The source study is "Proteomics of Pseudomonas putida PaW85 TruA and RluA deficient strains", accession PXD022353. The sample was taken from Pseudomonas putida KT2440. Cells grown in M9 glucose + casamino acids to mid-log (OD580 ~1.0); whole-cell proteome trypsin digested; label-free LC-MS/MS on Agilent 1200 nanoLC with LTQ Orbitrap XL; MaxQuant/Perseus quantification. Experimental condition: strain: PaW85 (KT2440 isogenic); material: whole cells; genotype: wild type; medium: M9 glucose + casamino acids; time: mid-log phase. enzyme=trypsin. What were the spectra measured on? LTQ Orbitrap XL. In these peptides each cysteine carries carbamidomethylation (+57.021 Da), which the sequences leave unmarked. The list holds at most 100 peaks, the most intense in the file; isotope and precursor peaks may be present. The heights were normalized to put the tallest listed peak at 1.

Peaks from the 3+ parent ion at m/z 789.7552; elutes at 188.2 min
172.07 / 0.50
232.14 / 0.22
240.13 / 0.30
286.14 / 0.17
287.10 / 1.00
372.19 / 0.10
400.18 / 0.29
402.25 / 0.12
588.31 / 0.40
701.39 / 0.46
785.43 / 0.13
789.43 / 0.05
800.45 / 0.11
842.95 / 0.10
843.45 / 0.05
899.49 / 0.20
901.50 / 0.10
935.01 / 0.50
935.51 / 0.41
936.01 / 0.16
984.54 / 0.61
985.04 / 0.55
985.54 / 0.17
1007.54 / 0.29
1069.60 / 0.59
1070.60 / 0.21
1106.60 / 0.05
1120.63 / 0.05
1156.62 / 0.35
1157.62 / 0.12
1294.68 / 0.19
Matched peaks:
b2	172.07
y5-NH3 2+	286.14
b3	287.10
a4	372.19
b4	400.18
y3	402.25
y5	588.31
y6	701.39
y15 2+	785.43
y7	800.45
y16 2+	842.95
y16 2+ M+1	843.45
y17 2+	899.49
y8	901.50
y18 2+	935.01
y18 2+ M+1	935.51
y18 2+ M+2	936.01
y19 2+	984.54
y19 2+ M+1	985.04
y19 2+ M+2	985.54
y10	1069.60
y10 M+1	1070.60
y11	1156.62
y11 M+1	1157.62
Plausible peptides:
1. NGDIVAIDGVEKSPATVLADLNR [secure, 99%]
Elemental formula: C101H171N29O36; Monoisotopic mass: 2366.2442 Da; Explained intensity: 87%; Bonds covered: 14 of 22; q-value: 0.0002; Taxon: Pseudomonas putida; Order taken from the database: N1-G2, G9-K12, P14-A15, A19-D20, L21-R23